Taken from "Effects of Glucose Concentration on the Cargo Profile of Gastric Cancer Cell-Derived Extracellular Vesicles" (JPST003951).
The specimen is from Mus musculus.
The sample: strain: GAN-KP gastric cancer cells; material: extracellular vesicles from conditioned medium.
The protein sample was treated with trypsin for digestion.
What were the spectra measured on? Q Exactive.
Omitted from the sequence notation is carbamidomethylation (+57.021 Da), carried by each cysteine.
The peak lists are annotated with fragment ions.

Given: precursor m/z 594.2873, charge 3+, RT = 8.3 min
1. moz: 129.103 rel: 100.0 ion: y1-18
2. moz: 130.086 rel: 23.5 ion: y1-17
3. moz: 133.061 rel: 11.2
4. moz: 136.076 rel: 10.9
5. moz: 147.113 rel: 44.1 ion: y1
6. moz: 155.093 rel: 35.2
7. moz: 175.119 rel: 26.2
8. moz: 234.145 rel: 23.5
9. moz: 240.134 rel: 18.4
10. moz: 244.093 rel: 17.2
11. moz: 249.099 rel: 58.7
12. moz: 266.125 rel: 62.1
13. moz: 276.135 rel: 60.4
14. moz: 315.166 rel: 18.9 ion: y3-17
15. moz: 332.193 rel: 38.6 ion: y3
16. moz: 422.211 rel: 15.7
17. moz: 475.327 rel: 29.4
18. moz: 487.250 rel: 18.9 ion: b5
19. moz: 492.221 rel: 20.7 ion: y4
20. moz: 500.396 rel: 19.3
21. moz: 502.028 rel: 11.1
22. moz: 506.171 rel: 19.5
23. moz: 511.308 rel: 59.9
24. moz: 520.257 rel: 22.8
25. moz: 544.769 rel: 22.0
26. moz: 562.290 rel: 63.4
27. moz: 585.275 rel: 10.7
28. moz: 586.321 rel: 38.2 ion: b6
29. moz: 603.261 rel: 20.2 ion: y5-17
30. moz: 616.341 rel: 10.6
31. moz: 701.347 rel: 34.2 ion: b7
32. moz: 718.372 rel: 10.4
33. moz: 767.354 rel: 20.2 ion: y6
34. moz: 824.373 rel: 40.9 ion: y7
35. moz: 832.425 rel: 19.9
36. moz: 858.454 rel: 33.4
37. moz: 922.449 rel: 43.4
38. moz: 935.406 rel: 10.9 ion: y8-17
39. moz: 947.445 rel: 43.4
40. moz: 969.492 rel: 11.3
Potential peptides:
- KPSSSVDQQGFQCGQK - strong
Mods: only the fixed ones; Elemental formula: C73H117N23O27S; Monoisotopic mass: 1779.8210 Da; Intensity explained: 36%; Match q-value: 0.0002; Taxon: Mus musculus; Neutral mass: 1779.840 Da